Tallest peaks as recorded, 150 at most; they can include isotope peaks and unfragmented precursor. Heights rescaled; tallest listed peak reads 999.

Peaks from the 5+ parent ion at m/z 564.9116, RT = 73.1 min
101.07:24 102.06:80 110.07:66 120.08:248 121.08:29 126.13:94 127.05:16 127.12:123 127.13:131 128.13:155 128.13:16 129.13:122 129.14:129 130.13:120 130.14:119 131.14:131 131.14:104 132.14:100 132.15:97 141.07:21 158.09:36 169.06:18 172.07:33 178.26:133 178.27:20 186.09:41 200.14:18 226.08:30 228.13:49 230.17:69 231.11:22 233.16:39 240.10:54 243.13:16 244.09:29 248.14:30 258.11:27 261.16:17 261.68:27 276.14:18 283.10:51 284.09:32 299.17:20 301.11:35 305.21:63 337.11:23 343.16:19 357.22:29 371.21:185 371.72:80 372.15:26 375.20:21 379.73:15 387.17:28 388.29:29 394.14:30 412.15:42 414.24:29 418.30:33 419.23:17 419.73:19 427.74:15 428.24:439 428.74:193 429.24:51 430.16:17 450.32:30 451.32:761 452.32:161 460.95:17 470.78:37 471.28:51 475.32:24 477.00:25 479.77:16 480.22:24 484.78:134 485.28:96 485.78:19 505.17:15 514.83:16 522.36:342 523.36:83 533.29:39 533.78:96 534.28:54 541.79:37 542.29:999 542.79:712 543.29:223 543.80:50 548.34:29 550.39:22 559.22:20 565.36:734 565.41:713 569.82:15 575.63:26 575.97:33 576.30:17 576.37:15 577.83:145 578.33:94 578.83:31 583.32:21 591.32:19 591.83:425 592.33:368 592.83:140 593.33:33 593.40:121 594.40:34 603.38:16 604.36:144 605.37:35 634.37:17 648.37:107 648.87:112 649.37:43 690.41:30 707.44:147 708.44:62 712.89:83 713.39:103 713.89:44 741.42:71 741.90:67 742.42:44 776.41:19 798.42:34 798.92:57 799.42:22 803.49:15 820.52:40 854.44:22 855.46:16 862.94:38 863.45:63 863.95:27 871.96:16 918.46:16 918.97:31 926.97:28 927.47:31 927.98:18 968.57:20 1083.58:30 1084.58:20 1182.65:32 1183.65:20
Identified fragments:
m/z 101.07: imm(Q)
m/z 102.06: imm(E)
m/z 110.07: imm(H)
m/z 120.08: imm(F)
m/z 121.08: imm(F) isotope
m/z 126.13: reporter
m/z 127.12: reporter
m/z 127.13: reporter
m/z 128.13: reporter
m/z 128.13: reporter
m/z 129.13: reporter
m/z 129.14: reporter
m/z 130.13: reporter
m/z 130.14: reporter
m/z 131.14: reporter
m/z 131.14: reporter
m/z 132.14: reporter
m/z 132.15: reporter
m/z 158.09: int NA-CO
m/z 172.07: int GN
m/z 186.09: int NA
m/z 200.14: int NI-CO
m/z 226.08: int NE-H2O
m/z 228.13: int NI
m/z 233.16: int FI-CO
m/z 240.10: int EQ-H2O
m/z 243.13: int LE
m/z 244.09: int NE
m/z 248.14: int QF-CO
m/z 258.11: int EQ
m/z 261.16: int FI
m/z 261.68: y(2)²⁺
m/z 276.14: int QF
m/z 283.10: int EGN-H2O
m/z 299.17: int INA
m/z 301.11: int EGN
m/z 305.21: intact tag
m/z 343.16: int NID
m/z 371.21: b(4)²⁺
m/z 371.72: b(4)²⁺ isotope
m/z 372.15: int NEQ
m/z 375.20: int FIN
m/z 418.30: b(1)
m/z 419.23: b(5)-H2O²⁺
m/z 419.73: b(5)-H2O²⁺ isotope
m/z 428.24: b(5)²⁺
m/z 428.74: b(5)²⁺ isotope
m/z 429.24: b(5)²⁺ 2nd isotope
m/z 430.16: int EGNE
m/z 451.32: y(1)
m/z 452.32: y(1) isotope
m/z 475.32: b(2)
m/z 480.22: int HNID
m/z 484.78: b(6)²⁺
m/z 485.28: b(6)²⁺ isotope
m/z 485.78: b(6)²⁺ 2nd isotope
m/z 522.36: y(2)
m/z 523.36: y(2) isotope
m/z 533.29: b(7)-H2O²⁺
m/z 533.78: b(7)-NH3²⁺
m/z 534.28: b(7)-NH3²⁺ isotope
m/z 542.29: b(7)²⁺
m/z 542.79: b(7)²⁺ isotope
m/z 543.29: b(7)²⁺ 2nd isotope
m/z 543.80: b(7)²⁺ 3rd isotope
m/z 576.37: a(3)
m/z 583.32: b(8)-NH3²⁺
m/z 591.83: b(8)²⁺
m/z 592.33: b(8)²⁺ isotope
m/z 592.83: b(8)²⁺ 2nd isotope
m/z 593.33: b(8)²⁺ 3rd isotope
m/z 593.40: y(3)
m/z 594.40: y(3) isotope
m/z 604.36: b(3)
m/z 605.37: b(3) isotope
m/z 648.37: b(9)²⁺
m/z 648.87: b(9)²⁺ isotope
m/z 649.37: b(9)²⁺ 2nd isotope
m/z 690.41: y(4)-NH3
m/z 707.44: y(4)
m/z 708.44: y(4) isotope
m/z 712.89: b(10)²⁺
m/z 713.39: b(10)²⁺ isotope
m/z 713.89: b(10)²⁺ 2nd isotope
m/z 741.42: b(4)
m/z 742.42: b(4) isotope
m/z 798.42: b(12)²⁺
m/z 798.92: b(12)²⁺ isotope
m/z 799.42: b(12)²⁺ 2nd isotope
m/z 803.49: y(5)-NH3
m/z 820.52: y(5)
m/z 854.44: b(13)-NH3²⁺
m/z 855.46: b(5)
m/z 862.94: b(13)²⁺
m/z 863.45: b(13)²⁺ isotope
m/z 863.95: b(13)²⁺ 2nd isotope
m/z 918.46: b(14)-NH3²⁺
m/z 918.97: b(14)-NH3²⁺ isotope
m/z 926.97: b(14)²⁺
m/z 927.47: b(14)²⁺ isotope
m/z 927.98: b(14)²⁺ 2nd isotope
m/z 1083.58: b(7)
m/z 1084.58: b(7) isotope
m/z 1182.65: b(8)
m/z 1183.65: b(8) isotope
Leading candidate: (+304.21)-LGEHNIDVLEGNEQFINAAK(+304.21) via the M+1 peak
Est. probability: 0.90
Also possible: n/a
Explained intensity: 78%; Backbone bonds with an ion: 18 of 19; Neutral mass: 2819.522 Da (M+1 peak); Residues the ladder does not order: G11-N12

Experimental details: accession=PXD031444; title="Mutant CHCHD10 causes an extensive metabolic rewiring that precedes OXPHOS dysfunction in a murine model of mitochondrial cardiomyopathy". Sample: Mus musculus. Protease: trypsin. Data were collected with HCD fragmentation on Orbitrap Fusion Lumos.